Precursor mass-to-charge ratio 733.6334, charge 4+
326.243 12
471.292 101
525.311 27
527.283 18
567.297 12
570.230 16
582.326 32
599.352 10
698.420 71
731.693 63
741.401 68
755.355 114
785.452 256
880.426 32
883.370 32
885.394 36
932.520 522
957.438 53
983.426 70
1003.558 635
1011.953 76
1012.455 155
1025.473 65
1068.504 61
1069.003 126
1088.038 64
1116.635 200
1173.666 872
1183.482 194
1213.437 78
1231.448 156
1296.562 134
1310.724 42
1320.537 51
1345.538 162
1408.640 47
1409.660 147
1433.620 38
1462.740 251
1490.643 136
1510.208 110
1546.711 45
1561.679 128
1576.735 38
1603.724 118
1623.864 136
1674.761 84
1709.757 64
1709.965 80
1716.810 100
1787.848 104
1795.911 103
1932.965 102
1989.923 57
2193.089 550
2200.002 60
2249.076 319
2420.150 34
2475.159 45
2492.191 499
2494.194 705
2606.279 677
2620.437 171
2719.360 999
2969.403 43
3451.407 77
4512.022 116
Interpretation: VLILGQDPYHGDNQAHGLAFSVQPQVK
Assignment confidence: 99%
Elemental formula: C132H203N37O39
Bond coverage: 15 of 26
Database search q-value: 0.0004
Source protein: Uracil-DNA glycosylase (ung, Q182G9)
Protein's organism: Clostridioides difficile
Peak identities: 326.243: b3, 471.292: y4, 570.230: PYHGD internal, 582.326: y5-NH3, 599.352: y5, 698.420: y6, 731.693: y20(3+), 785.452: y7, 932.520: y8, 1003.558: y9, 1088.038: y20-H2O(2+), 1116.635: y10, 1173.666: y11, 1310.724: y12, 1623.864: y15, 1795.911: y17, 1932.965: y18, 2193.089: y20, 2606.279: y24, 2719.360: y25

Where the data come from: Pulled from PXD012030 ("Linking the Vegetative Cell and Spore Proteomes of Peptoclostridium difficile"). Species: Clostridioides difficile 630. Sample details: strain: 630; method: 15N metabolic labelling; ZIC-HILIC fractionation; nanoLC FT-ICR MS/MS. The digestion used trypsin.